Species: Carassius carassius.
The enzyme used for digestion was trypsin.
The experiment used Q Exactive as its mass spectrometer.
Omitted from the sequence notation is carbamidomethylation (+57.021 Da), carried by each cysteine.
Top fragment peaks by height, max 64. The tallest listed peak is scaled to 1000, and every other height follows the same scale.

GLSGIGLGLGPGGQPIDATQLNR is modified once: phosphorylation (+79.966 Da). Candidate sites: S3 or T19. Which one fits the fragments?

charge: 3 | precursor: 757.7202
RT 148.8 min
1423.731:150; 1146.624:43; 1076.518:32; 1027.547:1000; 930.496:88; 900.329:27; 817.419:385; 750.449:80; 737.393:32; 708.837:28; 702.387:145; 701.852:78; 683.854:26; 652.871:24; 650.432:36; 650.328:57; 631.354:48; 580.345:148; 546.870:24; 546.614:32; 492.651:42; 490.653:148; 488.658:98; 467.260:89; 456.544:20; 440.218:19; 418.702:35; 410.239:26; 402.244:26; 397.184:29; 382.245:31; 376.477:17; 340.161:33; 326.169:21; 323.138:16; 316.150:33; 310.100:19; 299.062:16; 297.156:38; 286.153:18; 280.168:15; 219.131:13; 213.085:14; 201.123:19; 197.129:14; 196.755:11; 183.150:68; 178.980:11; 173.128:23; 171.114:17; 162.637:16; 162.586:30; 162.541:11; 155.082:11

The residue carrying it is S3: GLS[+79.9663]GIGLGLGPGGQPIDATQLNR. The evidence from y7 at 817.419, y9 at 1027.547 and y14 at 1423.731 fits S3 and not T19.

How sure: 99%
Labelled peaks: 155.082: internal-GP, 171.114: b2, 297.156: b4-H3PO4, 326.169: internal-PID, 340.161: internal-PGGQ, 402.244: y3, 410.239: b5-H3PO4, 467.260: b6-H3PO4, 580.345: b7-H3PO4, 631.354: y5, 683.854: y13++, 702.387: y6, 750.449: b9-H3PO4, 817.419: y7, 930.496: y8, 1027.547: y9, 1146.624: b14-H3PO4, 1423.731: y14